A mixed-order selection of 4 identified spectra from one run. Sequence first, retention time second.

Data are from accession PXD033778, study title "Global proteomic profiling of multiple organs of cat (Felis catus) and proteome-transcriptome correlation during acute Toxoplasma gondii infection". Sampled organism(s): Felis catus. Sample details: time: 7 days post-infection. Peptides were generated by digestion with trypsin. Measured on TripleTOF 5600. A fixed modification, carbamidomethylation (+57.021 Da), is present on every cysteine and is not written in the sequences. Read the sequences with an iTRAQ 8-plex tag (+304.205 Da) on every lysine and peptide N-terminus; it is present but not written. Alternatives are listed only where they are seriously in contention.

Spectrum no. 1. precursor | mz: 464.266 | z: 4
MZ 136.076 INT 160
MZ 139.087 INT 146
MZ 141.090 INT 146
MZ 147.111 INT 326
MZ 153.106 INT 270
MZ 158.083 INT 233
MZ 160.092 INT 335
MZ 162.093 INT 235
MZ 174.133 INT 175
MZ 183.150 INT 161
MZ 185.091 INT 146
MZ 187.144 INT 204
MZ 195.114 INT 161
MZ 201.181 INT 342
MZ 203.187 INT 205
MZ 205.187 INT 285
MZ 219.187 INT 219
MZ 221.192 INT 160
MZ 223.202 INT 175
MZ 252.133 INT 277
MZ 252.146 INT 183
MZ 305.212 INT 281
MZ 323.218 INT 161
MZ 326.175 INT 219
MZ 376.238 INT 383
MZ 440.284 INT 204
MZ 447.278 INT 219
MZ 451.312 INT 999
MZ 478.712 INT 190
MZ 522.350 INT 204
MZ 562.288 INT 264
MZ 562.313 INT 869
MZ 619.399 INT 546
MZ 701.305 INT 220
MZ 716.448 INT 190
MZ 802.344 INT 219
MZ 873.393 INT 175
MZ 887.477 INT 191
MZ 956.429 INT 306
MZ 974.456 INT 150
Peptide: AADPIDPPGPPAK
Estimated confidence: high, 99%
What each peak is: 252.133: internal-PPG | 376.238: b1 | 447.278: b2 | 451.312: y1 | 522.350: y2 | 562.313: b3 | 619.399: y3 | 716.448: y4 | 887.477: b6
tR = 24.9 min

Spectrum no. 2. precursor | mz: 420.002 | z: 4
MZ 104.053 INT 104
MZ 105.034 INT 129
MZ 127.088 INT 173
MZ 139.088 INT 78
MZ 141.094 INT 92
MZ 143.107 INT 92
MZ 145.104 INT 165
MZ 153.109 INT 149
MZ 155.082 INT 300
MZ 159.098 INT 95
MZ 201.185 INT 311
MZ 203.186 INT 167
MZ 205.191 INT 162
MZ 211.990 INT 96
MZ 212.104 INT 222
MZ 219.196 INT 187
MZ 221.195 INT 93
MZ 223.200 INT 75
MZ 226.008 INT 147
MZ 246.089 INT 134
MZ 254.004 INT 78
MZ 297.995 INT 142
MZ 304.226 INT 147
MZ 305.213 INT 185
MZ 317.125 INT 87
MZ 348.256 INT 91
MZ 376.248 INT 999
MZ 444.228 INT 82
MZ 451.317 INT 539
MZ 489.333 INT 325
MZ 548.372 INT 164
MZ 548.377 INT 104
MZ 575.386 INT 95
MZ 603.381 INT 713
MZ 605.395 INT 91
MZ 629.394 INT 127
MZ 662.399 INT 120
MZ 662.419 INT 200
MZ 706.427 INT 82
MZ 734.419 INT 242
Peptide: ALNMAIPGGPK
Estimated confidence: high, 99%
What each peak is: 104.053: M immonium | 127.088: internal-PG-CO | 155.082: internal-PG | 212.104: internal-PGG | 246.089: internal-NM | 305.213: whole tag | 348.256: a1 | 376.248: b1 | 451.317: y1 | 489.333: b2 | 548.372: y2 | 575.386: a3 | 603.381: b3 | 605.395: y3 | 662.419: y4 | 706.427: a4 | 734.419: b4
tR = 32.3 min

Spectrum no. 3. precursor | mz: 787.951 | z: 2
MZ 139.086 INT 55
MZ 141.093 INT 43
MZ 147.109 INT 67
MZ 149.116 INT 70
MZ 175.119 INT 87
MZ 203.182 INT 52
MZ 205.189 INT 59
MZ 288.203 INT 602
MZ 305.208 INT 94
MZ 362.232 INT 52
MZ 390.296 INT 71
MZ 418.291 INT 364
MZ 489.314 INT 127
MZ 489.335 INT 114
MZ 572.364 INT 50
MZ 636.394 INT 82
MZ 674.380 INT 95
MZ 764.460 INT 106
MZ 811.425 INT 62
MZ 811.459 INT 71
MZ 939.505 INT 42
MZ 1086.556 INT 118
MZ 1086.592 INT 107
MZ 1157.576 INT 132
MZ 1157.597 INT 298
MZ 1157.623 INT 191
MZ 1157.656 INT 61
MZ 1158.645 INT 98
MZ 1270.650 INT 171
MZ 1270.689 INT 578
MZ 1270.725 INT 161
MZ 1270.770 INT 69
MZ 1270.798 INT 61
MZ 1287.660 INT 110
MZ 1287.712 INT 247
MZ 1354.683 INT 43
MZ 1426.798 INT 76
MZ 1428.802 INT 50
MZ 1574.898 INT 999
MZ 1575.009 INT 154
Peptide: IAFQHGITDLR
Estimated confidence: high, 99%
What each peak is: 175.119: y1 | 288.203: y2 | 390.296: a1 | 418.291: b1 | 489.335: b2 | 636.394: b3 | 674.380: y6 | 764.460: b4 | 939.505: y8 | 1086.556: y9 | 1157.597: y10 | 1270.689: b9-NH3 | 1287.712: b9 | 1574.898: p
tR = 31.8 min

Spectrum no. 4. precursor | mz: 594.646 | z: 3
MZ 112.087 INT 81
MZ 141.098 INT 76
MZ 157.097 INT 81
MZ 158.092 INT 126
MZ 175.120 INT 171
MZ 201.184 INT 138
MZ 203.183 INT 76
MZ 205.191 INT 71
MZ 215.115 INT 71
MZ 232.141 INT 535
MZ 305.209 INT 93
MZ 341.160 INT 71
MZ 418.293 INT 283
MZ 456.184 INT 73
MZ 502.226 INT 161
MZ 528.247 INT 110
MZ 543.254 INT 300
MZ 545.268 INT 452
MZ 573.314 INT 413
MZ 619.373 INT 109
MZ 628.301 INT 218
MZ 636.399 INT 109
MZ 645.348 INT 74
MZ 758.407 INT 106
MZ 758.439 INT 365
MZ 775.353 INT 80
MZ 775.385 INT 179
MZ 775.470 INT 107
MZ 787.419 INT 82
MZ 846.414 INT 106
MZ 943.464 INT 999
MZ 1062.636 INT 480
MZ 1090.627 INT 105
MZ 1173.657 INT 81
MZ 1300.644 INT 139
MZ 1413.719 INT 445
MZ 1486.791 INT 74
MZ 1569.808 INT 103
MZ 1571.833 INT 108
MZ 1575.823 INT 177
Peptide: LSNRPAFM(ox)PSEGR
Estimated confidence: high, 99%
What each peak is: 112.087: R-NH3 immonium | 158.092: y1-NH3 | 175.120: y1 | 215.115: y2-NH3 | 232.141: y2 | 418.293: b1 | 528.247: y5-NH3 | 545.268: y5 | 573.314: p-CH4SO³⁺ | 619.373: b3 | 628.301: y6-CH4SO | 758.439: b4-NH3 | 775.470: b4 | 846.414: y8-CH4SO | 943.464: y9-CH4SO | 1062.636: a7 | 1090.627: b7 | 1300.644: y12-CH4SO | 1486.791: b11-CH4SO
tR = 21.8 min